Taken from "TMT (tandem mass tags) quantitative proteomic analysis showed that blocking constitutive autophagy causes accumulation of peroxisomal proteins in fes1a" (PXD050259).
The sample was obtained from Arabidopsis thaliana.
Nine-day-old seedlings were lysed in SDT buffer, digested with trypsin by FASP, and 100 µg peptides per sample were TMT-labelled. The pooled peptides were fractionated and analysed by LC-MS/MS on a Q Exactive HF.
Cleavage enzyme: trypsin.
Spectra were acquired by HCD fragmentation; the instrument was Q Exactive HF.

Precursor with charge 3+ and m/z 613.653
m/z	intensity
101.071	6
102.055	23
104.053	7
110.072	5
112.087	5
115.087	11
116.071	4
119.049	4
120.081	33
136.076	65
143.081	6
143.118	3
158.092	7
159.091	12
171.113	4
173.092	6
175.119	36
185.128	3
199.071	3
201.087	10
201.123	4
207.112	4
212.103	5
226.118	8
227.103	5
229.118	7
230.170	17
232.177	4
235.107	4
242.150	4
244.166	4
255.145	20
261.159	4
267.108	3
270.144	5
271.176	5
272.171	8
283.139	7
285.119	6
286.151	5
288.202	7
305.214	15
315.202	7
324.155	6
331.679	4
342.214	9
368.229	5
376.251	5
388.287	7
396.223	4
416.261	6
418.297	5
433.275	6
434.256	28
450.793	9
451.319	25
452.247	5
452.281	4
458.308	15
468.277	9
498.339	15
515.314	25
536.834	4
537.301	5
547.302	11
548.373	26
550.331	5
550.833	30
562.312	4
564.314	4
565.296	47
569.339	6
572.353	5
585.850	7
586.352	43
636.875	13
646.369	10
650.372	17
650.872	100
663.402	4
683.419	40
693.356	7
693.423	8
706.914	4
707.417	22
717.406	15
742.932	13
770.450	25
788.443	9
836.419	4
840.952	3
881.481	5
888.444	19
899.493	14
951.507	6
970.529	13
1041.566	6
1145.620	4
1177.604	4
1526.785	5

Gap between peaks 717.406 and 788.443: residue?
They sit 71.037 apart, and that matches alanine (A) (residue mass 71.037).

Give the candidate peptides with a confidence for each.
(tmtpro)-EMPPEYAAVMIQR
Estimated probability: 99%

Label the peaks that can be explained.
175.119 -> y1+, 416.261 -> y3+, 547.302 -> y4+, 646.369 -> y5+, 717.406 -> y6+, 788.443 -> y7+, 951.507 -> y8+, 1177.604 -> y10+, 434.256 -> b1+, 565.296 -> b2+, 888.444 -> b5+, 158.092 -> y1-NH3+, 286.151 -> y2-NH3+, 537.301 -> a2+, 242.150 -> int AAV, 324.155 -> int PPE, 101.071 -> imm. Q, 102.055 -> imm. E, 104.053 -> imm. M, 112.087 -> imm. R-NH3, 136.076 -> imm. Y, 305.214 -> cleaved tag
Another precursor seems to contribute: (tmtpro)-YK(tmtpro)EAAELAAESPQGILR, charge 4, m/z 614.35; its peaks: 288.202 -> y2+, 458.308 -> y4+, 683.419 -> y6+, 770.450 -> y7+, 899.493 -> y8+, 970.529 -> y9+, 1041.566 -> y10+